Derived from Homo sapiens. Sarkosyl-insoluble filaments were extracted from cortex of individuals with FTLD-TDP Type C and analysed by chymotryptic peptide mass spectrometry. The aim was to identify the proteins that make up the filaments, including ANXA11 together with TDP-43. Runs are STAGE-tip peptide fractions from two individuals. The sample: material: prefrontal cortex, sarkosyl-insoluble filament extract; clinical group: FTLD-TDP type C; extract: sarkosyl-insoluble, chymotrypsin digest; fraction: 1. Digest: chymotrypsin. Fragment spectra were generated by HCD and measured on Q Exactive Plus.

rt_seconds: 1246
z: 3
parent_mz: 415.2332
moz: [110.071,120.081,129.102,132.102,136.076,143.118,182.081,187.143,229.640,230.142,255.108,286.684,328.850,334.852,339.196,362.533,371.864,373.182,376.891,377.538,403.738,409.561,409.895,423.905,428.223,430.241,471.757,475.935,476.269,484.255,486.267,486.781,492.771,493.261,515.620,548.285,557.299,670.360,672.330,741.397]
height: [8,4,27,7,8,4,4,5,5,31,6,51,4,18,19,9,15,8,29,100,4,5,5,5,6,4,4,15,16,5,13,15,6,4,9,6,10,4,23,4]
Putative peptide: DRTIADRRQL
Probability correct: 0.99
PTMs: none | Formula: C50H90N20O17 | Explained intensity: 37% | Backbone bonds with an ion: 8 of 9 | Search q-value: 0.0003 | From protein: Tetratricopeptide repeat protein 7B (TTC7B, Q86TV6) | Residues the ladder does not order: none
Peak assignments: 286.684: y4^2, 376.891: y9^3, 672.330: b6, 486.781: y8^2, 486.267: b4, 557.299: b5, 373.182: b3, 132.102: y1, 255.108: b2-NH3, 548.285: b9-NH3^2, 492.771: b8^2, 409.895: parent-NH3^3 isotope, 484.255: b8-NH3^2, 409.561: parent-NH3^3, 741.397: y6-NH3, 670.360: y5-NH3